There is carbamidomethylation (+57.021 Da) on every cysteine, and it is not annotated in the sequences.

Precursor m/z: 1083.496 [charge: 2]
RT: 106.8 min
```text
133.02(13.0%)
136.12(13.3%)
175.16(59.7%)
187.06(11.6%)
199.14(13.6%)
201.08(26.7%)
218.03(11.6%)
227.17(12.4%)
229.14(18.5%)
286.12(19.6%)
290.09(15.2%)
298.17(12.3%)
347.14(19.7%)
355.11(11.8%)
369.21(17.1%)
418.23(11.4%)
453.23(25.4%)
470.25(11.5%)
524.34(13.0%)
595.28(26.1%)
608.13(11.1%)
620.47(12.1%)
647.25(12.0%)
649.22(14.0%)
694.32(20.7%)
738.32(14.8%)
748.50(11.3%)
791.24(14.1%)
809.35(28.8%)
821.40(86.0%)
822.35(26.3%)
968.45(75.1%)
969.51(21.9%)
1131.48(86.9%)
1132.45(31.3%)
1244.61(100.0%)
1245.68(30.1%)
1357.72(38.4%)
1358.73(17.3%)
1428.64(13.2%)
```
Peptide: DLGCEYAILYFPEAAYDR (high)
Molecular formula: C99H140N22O31S
Calculated monoisotopic mass: 2164.9776 Da
Matched intensity: 79%
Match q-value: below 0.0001
Species: Mycolicibacterium smegmatis
Precursor neutral mass: 2164.977 Da
Order taken from the database: D1-L2, C4-Y6, P12-E13
Assigned peaks:
136.12  immonium Y
175.16  y1
201.08  a2
229.14  b2
286.12  b3
290.09  y2
418.23  a4
453.23  y3
524.34  y4
595.28  y5
738.32  b6
791.24  b7-H2O
809.35  b7
821.40  y7
822.35  y7 iso1
968.45  y8
969.51  y8 iso1
1131.48  y9
1132.45  y9 iso1
1244.61  y10
1245.68  y10 iso1
1357.72  y11
1358.73  y11 iso1
1428.64  y12

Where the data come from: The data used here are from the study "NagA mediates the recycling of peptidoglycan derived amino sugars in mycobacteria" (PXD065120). The sample was taken from Mycolicibacterium smegmatis. Sample details: material: whole cells; medium: Middlebrook 7H9; time: mid-exponential phase (OD600 0.8); genotype: nagA deletion mutant. The digestion used trypsin. Spectrometer: Orbitrap Fusion. The fragment scans are low resolution (about ±0.5 m/z).